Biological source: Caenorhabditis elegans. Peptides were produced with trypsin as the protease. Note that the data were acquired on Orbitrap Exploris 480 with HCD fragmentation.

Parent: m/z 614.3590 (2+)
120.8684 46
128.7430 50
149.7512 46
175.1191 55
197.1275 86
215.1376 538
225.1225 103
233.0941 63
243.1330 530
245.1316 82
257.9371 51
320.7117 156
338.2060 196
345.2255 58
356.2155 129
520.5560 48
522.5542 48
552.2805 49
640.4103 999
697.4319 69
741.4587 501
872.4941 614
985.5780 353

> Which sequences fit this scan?
ELLMTPVVVAR
How sure: 99%
Next best: n/a

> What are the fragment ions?
640.4103: y6, 872.4941: y8, 215.1376: a2, 243.1330: b2, 741.4587: y7, 985.5780: y9, 338.2060: b3-18, 320.7117: y6^2, 356.2155: b3, 225.1225: b2-18, 197.1275: internal-PV, 245.1316: internal-LM, 233.0941: internal-MT, 345.2255: y3, 175.1191: y1

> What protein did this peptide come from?
Probable actin-related protein 2/3 complex subunit 4 (arx-6, P58798), residues 45 to 55.